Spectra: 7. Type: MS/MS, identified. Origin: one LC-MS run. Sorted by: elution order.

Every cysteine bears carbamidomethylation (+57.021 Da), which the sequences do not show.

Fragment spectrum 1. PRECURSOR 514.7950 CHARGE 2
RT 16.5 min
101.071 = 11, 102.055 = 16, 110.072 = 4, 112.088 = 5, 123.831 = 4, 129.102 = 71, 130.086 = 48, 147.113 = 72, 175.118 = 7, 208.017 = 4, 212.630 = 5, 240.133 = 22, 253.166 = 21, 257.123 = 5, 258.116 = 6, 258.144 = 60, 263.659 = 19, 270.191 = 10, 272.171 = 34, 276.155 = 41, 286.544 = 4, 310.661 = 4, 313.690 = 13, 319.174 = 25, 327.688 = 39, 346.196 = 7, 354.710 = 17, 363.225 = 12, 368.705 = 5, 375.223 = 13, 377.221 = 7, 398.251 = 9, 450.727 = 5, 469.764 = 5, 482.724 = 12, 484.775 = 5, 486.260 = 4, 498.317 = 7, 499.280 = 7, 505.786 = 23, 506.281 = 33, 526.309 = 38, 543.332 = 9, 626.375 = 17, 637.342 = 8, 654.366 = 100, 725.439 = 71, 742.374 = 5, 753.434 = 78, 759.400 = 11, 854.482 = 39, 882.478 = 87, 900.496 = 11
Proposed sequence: LRQQQVEK 99%
Taxon: Mus musculus | Stretches of unproven order: L1-R2
What each peak is: 101.071 = immonium Q; 102.055 = immonium E; 112.088 = immonium R-NH3; 129.102 = y1-H2O; 130.086 = y1-NH3; 147.113 = y1; 253.166 = b2-NH3; 257.123 = internal QQ; 258.144 = y2-H2O; 263.659 = b4++; 270.191 = b2; 276.155 = y2; 319.174 = b5-NH3++; 327.688 = b5++; 368.705 = b6-NH3++; 375.223 = y3; 377.221 = b6++; 398.251 = b3; 486.260 = y4-NH3; 498.317 = a4; 505.786 = p-H2O++; 506.281 = p-NH3++; 526.309 = b4; 626.375 = a5; 637.342 = b5-NH3; 654.366 = b5; 725.439 = a6; 742.374 = y6-NH3; 753.434 = b6; 759.400 = y6; 854.482 = a7; 882.478 = b7

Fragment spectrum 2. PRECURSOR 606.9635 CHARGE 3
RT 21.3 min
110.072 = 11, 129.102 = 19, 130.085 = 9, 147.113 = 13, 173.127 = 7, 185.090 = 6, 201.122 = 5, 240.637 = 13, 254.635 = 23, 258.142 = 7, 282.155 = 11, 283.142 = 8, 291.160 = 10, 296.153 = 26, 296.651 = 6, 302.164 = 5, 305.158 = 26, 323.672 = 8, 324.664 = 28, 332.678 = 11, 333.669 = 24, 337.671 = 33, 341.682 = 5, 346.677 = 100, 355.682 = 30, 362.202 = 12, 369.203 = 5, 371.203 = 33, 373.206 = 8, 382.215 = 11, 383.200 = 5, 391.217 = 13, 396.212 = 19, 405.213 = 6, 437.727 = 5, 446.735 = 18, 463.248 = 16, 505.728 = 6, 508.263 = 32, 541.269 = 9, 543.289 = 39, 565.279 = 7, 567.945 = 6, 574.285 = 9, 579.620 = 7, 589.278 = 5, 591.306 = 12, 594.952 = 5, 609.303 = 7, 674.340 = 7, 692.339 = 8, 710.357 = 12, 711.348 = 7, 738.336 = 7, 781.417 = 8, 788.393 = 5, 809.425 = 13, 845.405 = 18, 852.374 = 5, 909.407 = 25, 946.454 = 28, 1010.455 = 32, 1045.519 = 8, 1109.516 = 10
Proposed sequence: RVDHTTVTGNM[Oxidation]QTSQK 99%
Taxon: Mus musculus | Stretches of unproven order: R1-D3, S14-Q15
What each peak is: 110.072 = immonium H; 129.102 = y1-H2O; 130.085 = y1-NH3; 147.113 = y1; 173.127 = internal TV-CO; 201.122 = internal TV; 254.635 = b4++; 258.142 = y2-NH3; 296.153 = y5++; 305.158 = b5++; 346.677 = b6-H2O++; 355.682 = b6++; 362.202 = y3; 371.203 = b3; 396.212 = b7-H2O++; 405.213 = b7++; 446.735 = b8-H2O++; 463.248 = y4; 505.728 = y9++; 508.263 = b4; 541.269 = b10++; 574.285 = y5-NH3; 591.306 = y5; 609.303 = b5; 674.340 = y6-CH4SO; 692.339 = b6-H2O; 710.357 = b6; 738.336 = y6; 809.425 = b7; 845.405 = y8-CH4SO; 852.374 = y7; 909.407 = y8; 946.454 = y9-CH4SO; 1010.455 = y9; 1045.519 = y10-CH4SO; 1109.516 = y10

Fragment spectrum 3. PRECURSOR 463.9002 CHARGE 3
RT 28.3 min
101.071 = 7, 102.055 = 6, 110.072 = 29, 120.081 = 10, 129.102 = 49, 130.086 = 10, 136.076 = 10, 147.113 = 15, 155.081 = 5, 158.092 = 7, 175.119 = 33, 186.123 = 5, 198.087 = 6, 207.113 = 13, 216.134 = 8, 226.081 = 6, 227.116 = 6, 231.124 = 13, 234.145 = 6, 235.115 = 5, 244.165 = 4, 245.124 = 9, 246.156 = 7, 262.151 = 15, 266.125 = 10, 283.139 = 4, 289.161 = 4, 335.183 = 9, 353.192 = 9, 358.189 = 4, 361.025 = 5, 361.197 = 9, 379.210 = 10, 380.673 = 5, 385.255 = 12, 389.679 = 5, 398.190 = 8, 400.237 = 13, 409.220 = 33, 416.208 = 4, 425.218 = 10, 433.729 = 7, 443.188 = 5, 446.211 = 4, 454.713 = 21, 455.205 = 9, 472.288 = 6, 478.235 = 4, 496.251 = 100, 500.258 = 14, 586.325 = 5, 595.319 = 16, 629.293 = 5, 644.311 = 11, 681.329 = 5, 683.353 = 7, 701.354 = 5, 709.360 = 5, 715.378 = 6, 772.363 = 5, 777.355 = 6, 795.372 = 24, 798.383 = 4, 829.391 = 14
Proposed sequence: SKHPSGSNVSFSR 98%
Taxon: Mus musculus | Stretches of unproven order: S1-K2, P4-S7
What each peak is: 110.072 = immonium H; 120.081 = immonium F; 158.092 = y1-NH3; 175.119 = y1; 216.134 = b2; 245.124 = y2-NH3; 262.151 = y2; 289.161 = y5-H2O++; 335.183 = b3-H2O; 353.192 = b3; 389.679 = b8-NH3++; 398.190 = b8++; 409.220 = y3; 443.188 = internal PSGSN; 478.235 = y4-H2O; 496.251 = y4; 595.319 = y5; 681.329 = b7; 709.360 = y6; 777.355 = b8-H2O; 795.372 = b8

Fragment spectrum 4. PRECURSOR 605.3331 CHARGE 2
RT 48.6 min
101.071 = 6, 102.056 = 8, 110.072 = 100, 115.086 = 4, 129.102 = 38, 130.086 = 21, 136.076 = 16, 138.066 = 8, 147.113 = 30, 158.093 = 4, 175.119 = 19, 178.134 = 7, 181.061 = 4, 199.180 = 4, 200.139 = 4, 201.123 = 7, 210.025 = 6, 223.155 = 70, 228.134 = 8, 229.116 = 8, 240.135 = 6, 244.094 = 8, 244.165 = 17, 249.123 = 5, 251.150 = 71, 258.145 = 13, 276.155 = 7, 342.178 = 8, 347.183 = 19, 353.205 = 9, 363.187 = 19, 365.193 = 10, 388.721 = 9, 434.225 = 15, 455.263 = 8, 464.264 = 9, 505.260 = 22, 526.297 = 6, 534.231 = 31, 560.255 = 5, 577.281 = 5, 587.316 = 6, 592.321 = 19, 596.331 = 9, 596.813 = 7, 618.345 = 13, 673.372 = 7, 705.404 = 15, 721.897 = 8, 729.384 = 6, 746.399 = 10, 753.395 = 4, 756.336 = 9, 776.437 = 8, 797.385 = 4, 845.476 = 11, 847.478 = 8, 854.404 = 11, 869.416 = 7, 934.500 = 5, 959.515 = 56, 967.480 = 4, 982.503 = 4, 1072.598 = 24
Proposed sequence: HLNVQIAASEK 99%
Taxon: Mus musculus | Stretches of unproven order: none
What each peak is: 101.071 = immonium Q; 102.056 = immonium E; 110.072 = immonium H; 129.102 = y1-H2O; 130.086 = y1-NH3; 147.113 = y1; 200.139 = internal LN-CO; 223.155 = a2; 228.134 = internal LN; 251.150 = b2; 258.145 = y2-H2O; 276.155 = y2; 342.178 = internal NVQ; 347.183 = b3-H2O; 353.205 = b6++; 363.187 = y3; 365.193 = b3; 388.721 = b7++; 434.225 = y4; 455.263 = internal LNVQ; 464.264 = b4; 505.260 = y5; 592.321 = b5; 596.331 = p-H2O++; 596.813 = p-NH3++; 618.345 = y6; 705.404 = b6; 729.384 = y7-NH3; 746.399 = y7; 776.437 = b7; 845.476 = y8; 847.478 = b8; 959.515 = y9; 1072.598 = y10

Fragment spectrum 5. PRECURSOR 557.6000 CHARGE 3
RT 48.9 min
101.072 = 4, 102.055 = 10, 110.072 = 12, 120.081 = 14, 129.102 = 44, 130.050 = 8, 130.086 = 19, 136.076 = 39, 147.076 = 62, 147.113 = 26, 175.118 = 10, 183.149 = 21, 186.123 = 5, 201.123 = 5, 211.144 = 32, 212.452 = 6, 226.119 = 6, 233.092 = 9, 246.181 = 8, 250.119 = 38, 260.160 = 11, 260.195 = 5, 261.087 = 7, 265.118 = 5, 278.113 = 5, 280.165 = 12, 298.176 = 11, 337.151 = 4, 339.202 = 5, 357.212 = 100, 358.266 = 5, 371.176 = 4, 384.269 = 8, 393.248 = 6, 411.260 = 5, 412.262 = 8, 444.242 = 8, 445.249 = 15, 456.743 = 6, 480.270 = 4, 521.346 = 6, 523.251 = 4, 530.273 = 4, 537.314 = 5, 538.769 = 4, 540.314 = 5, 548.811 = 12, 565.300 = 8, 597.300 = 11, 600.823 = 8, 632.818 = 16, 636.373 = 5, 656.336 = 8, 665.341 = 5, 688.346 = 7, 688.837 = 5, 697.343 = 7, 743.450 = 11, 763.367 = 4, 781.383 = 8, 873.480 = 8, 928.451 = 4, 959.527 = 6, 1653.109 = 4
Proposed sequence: NYEASM[Oxidation]SHVDKFVK 99%
Taxon: Mus musculus | Stretches of unproven order: N1-Y2, S5-M6, S7-V9
What each peak is: 102.055 = immonium E; 110.072 = immonium H; 120.081 = immonium F; 129.102 = y1-H2O; 130.086 = y1-NH3; 136.076 = immonium Y; 147.113 = y1; 246.181 = y2; 250.119 = a2; 261.087 = b2-NH3; 278.113 = b2; 393.248 = y3; 480.270 = y8++; 521.346 = y4; 565.300 = y10-CH4SO++; 597.300 = y10++; 600.823 = y11-CH4SO++; 632.818 = y11++; 636.373 = y5; 665.341 = y12-CH4SO++; 688.346 = y12-H2O++; 688.837 = y12-NH3++; 697.343 = y12++; 959.527 = y8

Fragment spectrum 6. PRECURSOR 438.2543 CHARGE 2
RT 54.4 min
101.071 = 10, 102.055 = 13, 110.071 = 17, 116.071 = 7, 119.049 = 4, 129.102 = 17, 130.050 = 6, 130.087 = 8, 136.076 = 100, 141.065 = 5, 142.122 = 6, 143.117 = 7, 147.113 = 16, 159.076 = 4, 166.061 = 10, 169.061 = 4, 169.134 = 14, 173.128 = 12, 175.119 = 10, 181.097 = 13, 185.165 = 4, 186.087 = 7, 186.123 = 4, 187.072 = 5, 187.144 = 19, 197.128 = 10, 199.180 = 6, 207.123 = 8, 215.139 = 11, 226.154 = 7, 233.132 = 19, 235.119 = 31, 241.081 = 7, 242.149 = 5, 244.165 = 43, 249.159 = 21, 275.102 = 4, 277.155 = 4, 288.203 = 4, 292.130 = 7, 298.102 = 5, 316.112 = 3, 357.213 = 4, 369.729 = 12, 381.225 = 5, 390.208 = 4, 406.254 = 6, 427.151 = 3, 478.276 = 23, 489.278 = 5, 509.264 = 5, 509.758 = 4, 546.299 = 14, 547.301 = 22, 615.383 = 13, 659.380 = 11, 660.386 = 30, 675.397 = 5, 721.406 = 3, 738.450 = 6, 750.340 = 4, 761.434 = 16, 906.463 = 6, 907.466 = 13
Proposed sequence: M[Oxidation]LGAIQVK 90%
Taxon: Mus musculus | Stretches of unproven order: M1-L2, G3-A4, I5-V7
What each peak is: 101.071 = immonium Q; 129.102 = y1-H2O; 130.087 = y1-NH3; 147.113 = y1; 197.128 = b2-CH4SO; 233.132 = a2; 244.165 = y4++; 357.213 = y3-NH3; 406.254 = p-CH4SO++; 615.383 = y6

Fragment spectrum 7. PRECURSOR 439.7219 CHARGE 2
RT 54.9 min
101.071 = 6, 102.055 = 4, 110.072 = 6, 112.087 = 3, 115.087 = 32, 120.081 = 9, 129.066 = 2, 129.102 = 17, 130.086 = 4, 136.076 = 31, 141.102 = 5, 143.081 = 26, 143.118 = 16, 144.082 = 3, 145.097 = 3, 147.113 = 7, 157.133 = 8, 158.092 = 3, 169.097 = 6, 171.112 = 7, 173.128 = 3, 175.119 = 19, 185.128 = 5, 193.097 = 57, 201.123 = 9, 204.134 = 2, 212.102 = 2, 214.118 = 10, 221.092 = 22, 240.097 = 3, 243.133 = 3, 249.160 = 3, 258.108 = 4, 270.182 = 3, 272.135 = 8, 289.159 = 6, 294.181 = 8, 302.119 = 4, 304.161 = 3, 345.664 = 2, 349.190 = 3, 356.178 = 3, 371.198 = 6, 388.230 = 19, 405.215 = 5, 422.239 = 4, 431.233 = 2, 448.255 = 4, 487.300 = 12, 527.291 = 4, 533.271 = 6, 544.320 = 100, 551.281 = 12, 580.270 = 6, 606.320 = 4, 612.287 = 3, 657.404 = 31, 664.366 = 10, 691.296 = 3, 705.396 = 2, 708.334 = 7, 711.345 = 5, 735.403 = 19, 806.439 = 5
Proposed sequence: GLQFEER 90%
Taxon: Mus musculus | Stretches of unproven order: G1-L2, F4-E5
What each peak is: 101.071 = immonium Q; 102.055 = immonium E; 112.087 = immonium R-NH3; 120.081 = immonium F; 143.118 = a2; 158.092 = y1-NH3; 171.112 = b2; 175.119 = y1; 304.161 = y2; 345.664 = y5-H2O++; 580.270 = y4; 691.296 = y5-NH3; 708.334 = y5
Likely co-fragmented peptide: AAALEQFK (2+, m/z 439.24): 143.081 = b2; 147.113 = y1; 214.118 = b3; 294.181 = y2; 422.239 = y3; 551.281 = y4; 664.366 = y5; 735.403 = y6; 806.439 = y7

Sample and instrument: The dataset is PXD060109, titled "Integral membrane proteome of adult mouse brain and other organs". Taxonomy: Mus musculus. The enzyme used for digestion was trypsin.